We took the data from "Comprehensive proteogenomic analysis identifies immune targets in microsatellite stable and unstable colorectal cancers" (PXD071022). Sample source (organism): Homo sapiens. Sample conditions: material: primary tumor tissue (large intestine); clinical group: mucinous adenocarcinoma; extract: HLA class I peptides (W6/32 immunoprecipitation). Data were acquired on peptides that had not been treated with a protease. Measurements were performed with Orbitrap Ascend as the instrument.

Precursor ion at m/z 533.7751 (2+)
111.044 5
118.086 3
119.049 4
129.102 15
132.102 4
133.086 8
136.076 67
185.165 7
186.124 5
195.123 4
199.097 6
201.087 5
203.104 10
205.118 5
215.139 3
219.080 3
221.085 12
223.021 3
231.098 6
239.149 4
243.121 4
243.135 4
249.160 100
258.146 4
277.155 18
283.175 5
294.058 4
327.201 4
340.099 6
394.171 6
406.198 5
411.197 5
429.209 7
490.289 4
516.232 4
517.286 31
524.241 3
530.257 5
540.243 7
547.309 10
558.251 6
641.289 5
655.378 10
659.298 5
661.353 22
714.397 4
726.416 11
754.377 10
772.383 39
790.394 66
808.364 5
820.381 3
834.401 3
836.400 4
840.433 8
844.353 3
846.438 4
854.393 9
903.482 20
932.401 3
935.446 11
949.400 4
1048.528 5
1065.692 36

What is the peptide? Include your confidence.
1. YLENGKETL (confidence 99%)

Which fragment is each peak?
249.160 a2, 136.076 imm Y, 790.394 y7, 772.383 y7-H2O, 661.353 y6, 903.482 y8, 277.155 b2, 935.446 b8, 203.104 int. ET-CO, 547.309 y5, 429.209 int. ENGK, 231.098 int. ET, 186.124 int. GK, 406.198 b3, 243.135 int. LE, 132.102 y1, 258.146 int. KE, 490.289 y4, 215.139 y2-H2O, 834.401 b7